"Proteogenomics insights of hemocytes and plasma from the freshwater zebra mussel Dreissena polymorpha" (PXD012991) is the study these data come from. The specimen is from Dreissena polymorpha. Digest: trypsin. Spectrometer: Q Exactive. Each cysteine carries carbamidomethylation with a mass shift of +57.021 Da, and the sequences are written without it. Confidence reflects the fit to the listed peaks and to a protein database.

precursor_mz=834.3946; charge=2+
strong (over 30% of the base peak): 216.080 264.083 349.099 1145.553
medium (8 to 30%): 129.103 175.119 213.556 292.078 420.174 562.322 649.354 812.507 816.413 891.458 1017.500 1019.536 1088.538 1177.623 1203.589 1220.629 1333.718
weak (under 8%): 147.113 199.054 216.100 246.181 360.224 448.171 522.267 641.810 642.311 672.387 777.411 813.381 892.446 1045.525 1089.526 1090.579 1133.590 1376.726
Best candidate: CMGVSAK[+43.0058]NQSTTNVK
P(correct): 85%
Modifications: carbamylation on K7; Formula: C65H114N22O25S2; Error: -1.2 ppm; Share of listed intensity explained: 56%; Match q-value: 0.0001; Protein's organism: Dreissena polymorpha; Neutral mass: 1666.775 Da
Matched peaks: {"y_1 +K": 147.113, "y_2 +V": 246.181, "y_3 +N": 360.224, "y_5 +TT": 562.322, "y_6 +S": 649.354, "y_7 +Q": 777.411, "y_8 +N": 891.458, "y_10 +AK[+43.0058]": 1133.590, "y_11 +S": 1220.629, "y_13 +GV": 1376.726, "b_2 +CM": 292.078, "b_3 +G": 349.099, "b_4 +V": 448.171, "y_1-18": 129.103, "y_9-17": 1045.525, "y_11-17": 1203.589, "a_2": 264.083, "a_4": 420.174, "QS internal": 216.100}